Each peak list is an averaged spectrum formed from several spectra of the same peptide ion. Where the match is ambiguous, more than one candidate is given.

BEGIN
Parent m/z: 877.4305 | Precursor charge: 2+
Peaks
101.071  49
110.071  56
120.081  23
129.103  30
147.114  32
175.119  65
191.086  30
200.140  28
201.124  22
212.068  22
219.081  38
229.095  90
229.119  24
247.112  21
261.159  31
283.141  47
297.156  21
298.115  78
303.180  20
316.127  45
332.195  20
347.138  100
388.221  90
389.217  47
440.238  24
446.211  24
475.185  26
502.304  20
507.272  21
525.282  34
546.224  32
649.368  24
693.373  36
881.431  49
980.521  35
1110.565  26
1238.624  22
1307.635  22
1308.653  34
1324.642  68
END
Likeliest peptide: M[+15.9949]AQVSAETINPAHPGSK (90%)
Chemical formula: C73H120N22O26S | Calculated monoisotopic mass: 1752.8465 Da | From protein: Protease 3 (ptrA, P05458) | Position in protein: 181-197 | Protein's organism: Escherichia coli
Interpreted peaks: 347.138 -> b3 | 388.221 -> y4 | 110.071 -> imm(H) | 101.071 -> imm(Q) | 283.141 -> b3-CH4SO | 389.217 -> y4+i | 219.081 -> b2 | 693.373 -> y7 | 1308.653 -> y13 | 525.282 -> y5 | 147.114 -> y1 | 191.086 -> a2 | 129.103 -> y1-H2O | 446.211 -> b4 | 507.272 -> y5-H2O

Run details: Sample: Escherichia coli. The method of fragmentation was HCD.